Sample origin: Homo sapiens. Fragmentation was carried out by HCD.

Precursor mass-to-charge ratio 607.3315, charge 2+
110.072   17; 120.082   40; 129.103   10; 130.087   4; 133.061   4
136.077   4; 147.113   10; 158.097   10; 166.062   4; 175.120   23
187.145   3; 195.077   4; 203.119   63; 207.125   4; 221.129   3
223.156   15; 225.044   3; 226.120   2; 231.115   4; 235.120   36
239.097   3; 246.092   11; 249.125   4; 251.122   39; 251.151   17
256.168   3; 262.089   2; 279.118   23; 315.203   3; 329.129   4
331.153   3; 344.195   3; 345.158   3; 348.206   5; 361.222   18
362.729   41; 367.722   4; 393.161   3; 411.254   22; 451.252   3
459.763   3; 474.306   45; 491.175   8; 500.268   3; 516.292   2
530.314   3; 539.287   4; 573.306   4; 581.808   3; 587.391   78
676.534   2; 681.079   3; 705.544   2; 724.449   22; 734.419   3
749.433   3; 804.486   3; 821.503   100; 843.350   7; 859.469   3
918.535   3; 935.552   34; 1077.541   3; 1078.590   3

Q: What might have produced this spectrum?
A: FMNPHLISVR (high)

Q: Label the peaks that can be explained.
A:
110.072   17 Imm-H; 120.082   40 Imm-F; 129.103   10 n/a; 130.087   4 n/a; 133.061   4 n/a
136.077   4 n/a; 147.113   10 n/a; 158.097   10 n/a; 166.062   4 n/a; 175.120   23 y1
187.145   3 n/a; 195.077   4 n/a; 203.119   63 n/a; 207.125   4 int(PH-CO); 221.129   3 n/a
223.156   15 int(HL-CO); 225.044   3 n/a; 226.120   2 n/a; 231.115   4 n/a; 235.120   36 int(PH)
239.097   3 n/a; 246.092   11 int(MN); 249.125   4 n/a; 251.122   39 a2; 251.151   17 int(HL)
256.168   3 n/a; 262.089   2 n/a; 279.118   23 b2; 315.203   3 n/a; 329.129   4 n/a
331.153   3 n/a; 344.195   3 y3-NH3; 345.158   3 n/a; 348.206   5 int(PHL); 361.222   18 y3
362.729   41 y6++; 367.722   4 n/a; 393.161   3 b3; 411.254   22 y7++; 451.252   3 n/a
459.763   3 y8-NH3++; 474.306   45 y4; 491.175   8 n/a; 500.268   3 n/a; 516.292   2 n/a
530.314   3 n/a; 539.287   4 n/a; 573.306   4 n/a; 581.808   3 n/a; 587.391   78 y5
676.534   2 n/a; 681.079   3 n/a; 705.544   2 n/a; 724.449   22 y6; 734.419   3 n/a
749.433   3 n/a; 804.486   3 n/a; 821.503   100 y7; 843.350   7 n/a; 859.469   3 n/a
918.535   3 n/a; 935.552   34 y8; 1077.541   3 n/a; 1078.590   3 n/a

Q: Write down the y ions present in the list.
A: y1, y3, y4, y5, y6, y7 and y8.

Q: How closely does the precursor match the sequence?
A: Calculated m/z: 607.3292; error: +3.9 ppm.

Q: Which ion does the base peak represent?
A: At m/z 821.503: y7, corresponding to the last 7 residues (PHLISVR), charge 1+.

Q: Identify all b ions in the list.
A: b2 and b3.